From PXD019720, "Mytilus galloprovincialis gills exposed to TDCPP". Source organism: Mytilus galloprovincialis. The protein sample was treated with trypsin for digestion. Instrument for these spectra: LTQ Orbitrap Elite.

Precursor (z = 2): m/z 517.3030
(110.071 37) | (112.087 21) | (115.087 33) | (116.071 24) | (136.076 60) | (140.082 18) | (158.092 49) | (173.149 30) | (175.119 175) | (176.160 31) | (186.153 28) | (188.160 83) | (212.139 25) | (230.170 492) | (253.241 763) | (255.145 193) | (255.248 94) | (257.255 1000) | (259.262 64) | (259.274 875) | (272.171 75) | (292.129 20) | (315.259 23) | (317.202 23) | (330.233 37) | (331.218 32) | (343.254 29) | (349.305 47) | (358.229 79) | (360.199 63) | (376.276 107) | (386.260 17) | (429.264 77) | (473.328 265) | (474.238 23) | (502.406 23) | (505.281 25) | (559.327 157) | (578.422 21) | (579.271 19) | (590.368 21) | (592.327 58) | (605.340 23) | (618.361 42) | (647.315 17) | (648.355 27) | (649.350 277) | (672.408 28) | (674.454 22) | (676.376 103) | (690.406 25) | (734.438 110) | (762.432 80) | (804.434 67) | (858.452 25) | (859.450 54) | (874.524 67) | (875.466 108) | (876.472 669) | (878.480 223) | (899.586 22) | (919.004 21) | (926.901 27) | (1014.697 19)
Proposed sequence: (tmt)-QAYGLPR
Confidence: secure
Modifications: a TMT 6/10/11-plex tag on the N-terminus
Formula: C44[13C]4H77N12[15N]O12
Mass error: -0.5 ppm
Backbone bonds with an ion: 6 of 6
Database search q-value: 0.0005
Observed mass: 1032.591 Da
Order not fixed by the main ion series: none
Peak annotations:
y1	175.119
y2	272.171
y5	605.340
y6	676.376
b1	358.229
b2	429.264
b3	592.327
b4	649.350
b5	762.432
y1-NH3	158.092
y2-NH3	255.145
a1	330.233
a5	734.438
imm(R-NH3)	112.087
imm(Y)	136.076
intact tag	230.170